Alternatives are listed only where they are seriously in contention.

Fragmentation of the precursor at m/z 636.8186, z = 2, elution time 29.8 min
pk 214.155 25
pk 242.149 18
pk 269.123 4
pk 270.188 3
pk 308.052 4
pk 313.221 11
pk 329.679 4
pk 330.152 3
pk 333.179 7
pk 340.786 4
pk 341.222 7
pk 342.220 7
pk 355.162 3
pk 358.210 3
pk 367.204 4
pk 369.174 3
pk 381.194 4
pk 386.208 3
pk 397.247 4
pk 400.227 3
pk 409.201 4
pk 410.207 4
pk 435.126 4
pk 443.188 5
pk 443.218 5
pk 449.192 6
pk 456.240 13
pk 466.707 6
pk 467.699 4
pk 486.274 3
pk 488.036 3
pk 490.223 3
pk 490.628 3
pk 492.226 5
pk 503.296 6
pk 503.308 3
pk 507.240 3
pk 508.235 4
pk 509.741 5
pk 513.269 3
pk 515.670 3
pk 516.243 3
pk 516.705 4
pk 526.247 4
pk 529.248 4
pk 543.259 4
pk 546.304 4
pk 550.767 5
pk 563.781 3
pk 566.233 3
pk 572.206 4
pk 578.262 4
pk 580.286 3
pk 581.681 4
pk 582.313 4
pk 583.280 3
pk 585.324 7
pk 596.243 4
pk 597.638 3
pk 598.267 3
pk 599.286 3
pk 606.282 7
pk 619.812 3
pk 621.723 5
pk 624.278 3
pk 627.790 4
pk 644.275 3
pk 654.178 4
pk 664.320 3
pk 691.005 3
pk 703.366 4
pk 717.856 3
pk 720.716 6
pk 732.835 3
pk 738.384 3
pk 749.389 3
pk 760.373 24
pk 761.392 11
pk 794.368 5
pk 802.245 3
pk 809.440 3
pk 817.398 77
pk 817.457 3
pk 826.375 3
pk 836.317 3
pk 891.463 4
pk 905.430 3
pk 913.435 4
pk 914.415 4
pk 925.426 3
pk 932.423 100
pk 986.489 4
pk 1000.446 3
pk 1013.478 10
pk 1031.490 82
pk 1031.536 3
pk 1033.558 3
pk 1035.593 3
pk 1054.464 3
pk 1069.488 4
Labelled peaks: y4+ 503.30; y6+ +PC(+57.02) 760.37; y7+ +G 817.40; y7++ 409.20; y8+ +D 932.42; y8++ 466.71; y9+ +V 1031.49; y9++ 516.24; b2+ +(+57.02)-AL 242.15; b3+ +V 341.22; b4+ +D 456.24; b5+ +G 513.27; y4-NH3+ 486.27; y8-H2O+ 914.42; y9-H2O+ 1013.48; y9-H2O++ 507.24; y10-H2O++ 563.78; a2+ 214.16; a3+ 313.22; int VDGP 369.17
Sequence: (+57.02)-ALVDGPC(+57.02)TQVR (confidence 65%)
Neutral mass: 1271.623 Da

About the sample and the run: Biological source: Homo sapiens. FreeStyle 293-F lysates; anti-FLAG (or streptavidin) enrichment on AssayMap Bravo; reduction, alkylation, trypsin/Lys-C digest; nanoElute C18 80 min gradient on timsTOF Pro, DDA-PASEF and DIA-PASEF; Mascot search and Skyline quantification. The sample: strain: FreeStyle 293-F; material: cells; treatment: glucagon (1-29); dose: 1 µM; time: 10 min. Cleavage enzyme: trypsin.